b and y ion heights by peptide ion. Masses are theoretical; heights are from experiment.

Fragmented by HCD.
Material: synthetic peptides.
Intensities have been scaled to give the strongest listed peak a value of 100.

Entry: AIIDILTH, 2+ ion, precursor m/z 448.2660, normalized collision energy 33
{156.077, 100} [y1] / {185.128, 56} [b2] / {257.124, 97} [y2] / {356.205, 3} [y6 2+] / {370.208, 33} [y3] /
{483.293, 29} [y4] / {598.320, 64} [y5] / {711.404, 68} [y6]

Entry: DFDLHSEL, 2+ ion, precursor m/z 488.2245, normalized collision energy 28
{132.102, 37} [y1] / {263.103, 27} [b2] / {348.177, 5} [y3] / {357.177, 3} [y6 2+] / {378.130, 10} [b3] /
{430.711, 6} [y7 2+] / {485.235, 27} [y4] / {598.320, 19} [y5] / {628.273, 7} [b5] / {713.346, 100} [y6] /
{715.305, 6} [b6] / {844.347, 15} [b7] / {860.415, 4} [y7]

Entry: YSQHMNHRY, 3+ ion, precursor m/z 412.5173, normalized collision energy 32
{182.081, 2} [y1] / {238.124, 3} [y3 2+] / {251.103, 3} [b2] / {338.182, 18} [y2] / {360.666, 4} [y5 2+] /
{429.195, 80} [y6 2+] / {475.241, 24} [y3] / {527.735, 5} [b8 2+] / {536.741, 44} [y8 2+] / {589.284, 63} [y4] /
{720.325, 100} [y5] / {857.384, 54} [y6]

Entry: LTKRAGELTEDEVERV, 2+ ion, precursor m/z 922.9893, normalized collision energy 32
{274.187, 41} [y2] / {403.230, 10} [y3] / {499.335, 20} [b4] / {502.298, 31} [y4] / {607.822, 16} [b11 2+] /
{631.341, 100} [y5] / {672.344, 13} [b12 2+] / {721.878, 10} [b13 2+] / {746.368, 23} [y6] / {751.876, 15} [y13 2+] /
{756.436, 23} [b7] / {815.923, 9} [y14 2+] / {864.450, 63} [b15 2+] / {976.458, 15} [y8] / {1089.542, 27} [y9] /
{1099.611, 21} [b10] / {1214.638, 93} [b11] / {1275.606, 24} [y11] / {1343.680, 30} [b12] / {1346.643, 40} [y12] /
{1442.749, 10} [b13] / {1571.791, 17} [b14]

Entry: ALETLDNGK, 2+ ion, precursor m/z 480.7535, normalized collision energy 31
{147.113, 4} [y1] / {185.128, 59} [b2] / {204.134, 11} [y2] / {273.648, 3} [y5 2+] / {314.171, 6} [b3] /
{318.177, 35} [y3] / {324.172, 1} [y6 2+] / {433.204, 42} [y4] / {445.235, 1} [y8 2+] / {546.288, 30} [y5] /
{647.336, 75} [y6] / {776.378, 100} [y7] / {889.463, 4} [y8]

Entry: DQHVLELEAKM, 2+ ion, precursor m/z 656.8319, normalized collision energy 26
{150.058, 7} [y1] / {244.093, 14} [b2] / {278.153, 39} [y2] / {349.190, 43} [y3] / {381.152, 58} [b3] /
{418.219, 1} [b7 2+] / {478.233, 12} [y4] / {480.220, 56} [b4] / {482.740, 5} [b8 2+] / {518.259, 3} [b9 2+] /
{535.289, 100} [y9 2+] / {582.306, 20} [b10 2+] / {591.317, 37} [y5] / {593.304, 20} [b5] / {599.318, 31} [y10 2+] /
{720.360, 18} [y6] / {722.347, 26} [b6] / {833.444, 49} [y7] / {835.431, 23} [b7] / {932.512, 33} [y8] /
{964.473, 47} [b8] / {1035.510, 52} [b9] / {1069.571, 20} [y9] / {1163.605, 2} [b10]

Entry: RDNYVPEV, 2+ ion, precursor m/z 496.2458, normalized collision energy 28
{118.086, 8} [y1] / {247.129, 3} [y2] / {324.659, 3} [b5 2+] / {344.182, 57} [y3] / {386.178, 4} [b3] /
{549.242, 28} [b4] / {648.310, 100} [b5] / {874.405, 22} [b7]

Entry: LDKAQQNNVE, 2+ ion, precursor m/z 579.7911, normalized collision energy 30
{148.060, 98} [y1] / {229.118, 30} [b2] / {247.129, 44} [y2] / {399.709, 16} [b7 2+] / {428.250, 10} [b4] /
{456.730, 100} [b8 2+] / {506.265, 66} [b9 2+] / {556.309, 32} [b5] / {684.367, 35} [b6] / {798.410, 26} [b7] /
{912.453, 98} [b8] / {1011.522, 19} [b9]

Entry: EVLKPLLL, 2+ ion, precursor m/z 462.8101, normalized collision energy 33
{132.102, 100} [y1] / {229.118, 19} [b2] / {245.186, 34} [y2] / {455.323, 65} [y4] / {583.418, 31} [y5] /
{680.434, 16} [b6] / {696.502, 26} [y6] / {793.518, 5} [b7]

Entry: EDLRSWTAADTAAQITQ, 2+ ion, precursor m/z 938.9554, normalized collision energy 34
{147.076, 76} [y1] / {248.124, 100} [y2] / {361.208, 6} [y3] / {480.233, 5} [b8 2+] / {489.267, 4} [y4] /
{514.262, 13} [b4] / {515.751, 10} [b9 2+] / {573.265, 15} [b10 2+] / {601.294, 7} [b5] / {623.789, 27} [b11 2+] /
{659.307, 12} [b12 2+] / {694.826, 3} [b13 2+] / {787.373, 14} [b6] / {815.397, 5} [b15 2+] / {888.421, 18} [b7] /
{959.458, 27} [b8] / {1030.495, 26} [b9] / {1145.522, 57} [b10] / {1246.570, 18} [b11] / {1317.607, 22} [b12] /
{1388.644, 33} [b13] / {1516.703, 45} [b14] / {1629.787, 9} [b15]

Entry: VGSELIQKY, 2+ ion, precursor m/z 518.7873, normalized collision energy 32
{157.097, 53} [b2] / {182.081, 29} [y1] / {244.129, 18} [b3] / {310.176, 88} [y2] / {332.705, 2} [y5 2+] /
{373.172, 12} [b4] / {428.250, 2} [b8 2+] / {438.235, 47} [y3] / {440.742, 1} [y7 2+] / {469.253, 3} [y8 2+] /
{486.256, 22} [b5] / {551.319, 45} [y4] / {599.340, 5} [b6] / {664.403, 40} [y5] / {727.398, 4} [b7] /
{793.445, 14} [y6] / {855.493, 2} [b8] / {880.477, 35} [y7] / {937.499, 100} [y8]

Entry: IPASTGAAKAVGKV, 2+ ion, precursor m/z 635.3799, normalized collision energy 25
{211.144, 7} [b2] / {246.181, 3} [y2] / {282.181, 6} [b3] / {303.203, 10} [y3] / {369.213, 4} [b4] /
{402.271, 3} [y4] / {470.261, 5} [b5] / {473.308, 3} [y5] / {494.793, 3} [y11 2+] / {530.311, 6} [y12 2+] /
{576.840, 61} [b13 2+] / {578.838, 100} [y13 2+] / {598.320, 2} [b7] / {601.403, 2} [y6] / {669.357, 2} [b8] /
{672.440, 3} [y7] / {743.477, 2} [y8] / {797.452, 2} [b9] / {800.499, 8} [y9] / {868.489, 2} [b10] /
{901.547, 5} [y10] / {967.557, 7} [b11] / {988.579, 6} [y11] / {1024.579, 2} [b12] / {1059.616, 9} [y12] /
{1156.668, 3} [y13]

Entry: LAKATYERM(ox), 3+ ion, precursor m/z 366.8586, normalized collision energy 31
{166.053, 11} [y1] / {185.128, 11} [b2] / {243.158, 1} [b5 2+] / {307.634, 3} [y4 2+] / {313.223, 2} [b3] /
{322.154, 19} [y2] / {384.261, 4} [b4] / {389.211, 1} [b7 2+] / {451.197, 47} [y3] / {457.724, 29} [y7 2+] /
{485.308, 7} [b5] / {493.242, 30} [y8 2+] / {614.260, 31} [y4] / {715.308, 47} [y5] / {786.345, 100} [y6]